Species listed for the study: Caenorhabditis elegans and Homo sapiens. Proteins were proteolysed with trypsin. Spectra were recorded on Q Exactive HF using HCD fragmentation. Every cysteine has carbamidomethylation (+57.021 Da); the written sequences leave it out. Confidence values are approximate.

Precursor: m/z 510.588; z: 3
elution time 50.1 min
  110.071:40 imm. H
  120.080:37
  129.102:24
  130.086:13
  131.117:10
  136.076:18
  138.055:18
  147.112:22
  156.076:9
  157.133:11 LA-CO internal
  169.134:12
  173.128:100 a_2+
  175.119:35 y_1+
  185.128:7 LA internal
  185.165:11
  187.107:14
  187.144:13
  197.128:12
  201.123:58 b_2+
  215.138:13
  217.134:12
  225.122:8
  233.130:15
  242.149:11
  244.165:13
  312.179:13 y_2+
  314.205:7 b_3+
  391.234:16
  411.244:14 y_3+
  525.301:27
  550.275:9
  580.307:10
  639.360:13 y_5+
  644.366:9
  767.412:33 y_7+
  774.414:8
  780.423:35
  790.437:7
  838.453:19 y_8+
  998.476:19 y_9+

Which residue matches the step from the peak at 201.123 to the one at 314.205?
The spacing comes out at 113.082. That corresponds to leucine or isoleucine (L/I), residue mass 113.084.

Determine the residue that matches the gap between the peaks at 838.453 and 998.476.
Subtraction gives 160.023, which matches the residue mass of cysteine (C) with carbamidomethylation (160.031).

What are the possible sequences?
SLLAM(+15.99)CAGAEVVHR
Est. probability: 99%